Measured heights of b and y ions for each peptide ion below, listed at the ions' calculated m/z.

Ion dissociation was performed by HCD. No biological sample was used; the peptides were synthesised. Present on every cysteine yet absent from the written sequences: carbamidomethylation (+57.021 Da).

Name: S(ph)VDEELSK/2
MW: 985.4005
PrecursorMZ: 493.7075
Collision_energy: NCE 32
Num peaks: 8
147.113 7 y1
234.145 20 y2
347.229 12 y3
360.674 1 y6++
476.271 12 y4
605.314 21 y5
720.341 100 y6
819.409 9 y7

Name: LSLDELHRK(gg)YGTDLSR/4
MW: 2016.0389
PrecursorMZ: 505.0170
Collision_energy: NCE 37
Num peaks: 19
175.119 20 y1
201.123 32 b2
375.235 33 y3
449.569 6 y10+++
490.262 8 y4
530.278 5 y12+++
568.620 8 y13+++
591.310 10 y5
605.320 25 y9++
606.315 15 y14+++
635.326 11 y15+++
648.331 23 y6
673.850 50 y10++
730.392 29 y11++
794.913 34 y12++
811.394 12 y7
852.427 100 y13++
908.969 7 y14++
1053.532 8 y8

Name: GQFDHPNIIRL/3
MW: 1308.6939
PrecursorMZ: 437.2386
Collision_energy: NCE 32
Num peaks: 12
132.102 11 y1
186.087 18 b2
288.203 6 y2
363.237 15 y6++
401.287 10 y3
431.767 22 y7++
489.280 6 y8++
514.371 9 y4
562.814 26 y9++
628.414 13 y5
725.467 100 y6
862.526 4 y7

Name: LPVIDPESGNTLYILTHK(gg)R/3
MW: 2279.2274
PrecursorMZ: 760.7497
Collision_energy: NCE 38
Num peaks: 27
175.119 27 y1
211.144 64 b2
310.213 42 b3
328.185 6 y4++
384.727 4 y5++
417.257 18 y2
423.297 8 b4
441.269 3 y6++
538.324 20 b5
554.316 39 y3
655.363 77 y4
764.419 5 b7
768.448 100 y5
871.963 19 y14++
881.532 81 y6
908.472 7 b9
929.476 4 y15++
1022.515 8 b10
1044.595 96 y7
1123.563 9 b11
1157.679 29 y8
1236.647 3 b12
1258.727 18 y9
1372.770 5 y10
1429.791 13 y11
1516.823 18 y12
1645.866 3 y13

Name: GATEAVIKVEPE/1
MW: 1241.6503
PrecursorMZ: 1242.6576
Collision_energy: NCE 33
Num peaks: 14
129.066 1 b2
148.060 5 y1
230.114 8 b3
245.113 14 y2
359.156 16 b4
374.156 3 y3
430.193 79 b5
529.262 100 b6
601.319 25 y5
642.346 28 b7
714.403 9 y6
770.441 8 b8
869.509 64 b9
998.552 34 b10

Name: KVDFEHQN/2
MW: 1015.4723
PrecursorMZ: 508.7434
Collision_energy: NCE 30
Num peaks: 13
133.061 100 y1
228.171 7 b2
261.119 14 y2
343.198 5 b3
378.687 10 b6++
395.162 8 y6++
398.178 13 y3
442.717 32 b7++
619.309 4 b5
674.289 12 y5
756.367 39 b6
789.316 36 y6
888.385 31 y7

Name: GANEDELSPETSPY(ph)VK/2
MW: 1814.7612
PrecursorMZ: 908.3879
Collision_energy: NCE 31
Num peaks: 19
129.066 4 b2
147.113 4 y1
243.109 8 b3
246.181 3 y2
372.151 7 b4
487.178 6 b5
489.211 2 y3
586.264 75 y4
616.221 6 b6
673.296 29 y5
729.305 7 b7
774.343 19 y6
816.337 7 b8
903.386 7 y7
1000.439 100 y8
1087.471 57 y9
1200.555 22 y10
1329.597 5 y11
1444.624 10 y12

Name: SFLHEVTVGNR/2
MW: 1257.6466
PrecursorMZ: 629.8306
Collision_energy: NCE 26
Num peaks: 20
175.119 3 y1
235.108 22 b2
289.162 2 y2
346.183 11 y3
348.192 4 b3
445.252 7 y4
456.238 100 y8++
485.251 20 b4
512.780 48 y9++
546.299 26 y5
586.315 10 y10++
614.293 23 b5
645.368 38 y6
713.362 13 b6
774.410 55 y7
814.409 4 b7
911.469 34 y8
913.478 3 b8
1024.553 7 y9
1084.542 1 b10

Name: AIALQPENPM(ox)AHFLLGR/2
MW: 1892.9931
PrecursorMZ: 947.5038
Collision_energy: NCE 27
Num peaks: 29
175.119 2 y1
185.128 28 b2
232.140 14 y2
256.166 73 b3
345.224 8 y3
369.250 36 b4
458.309 8 y4
497.308 21 b5
529.284 2 y9++
586.306 4 y10++
594.361 1 b6
605.377 9 y5
699.353 51 y12++
742.436 8 y6
763.383 7 y13++
813.473 4 y7
819.925 9 y14++
837.446 4 b8
855.443 11 y15++
960.508 1 y8
1057.561 26 y9
1171.604 9 y10
1289.631 3 b12
1300.647 4 y11
1397.699 100 y12
1436.699 3 b13
1525.758 9 y13
1549.783 2 b14
1662.867 1 b15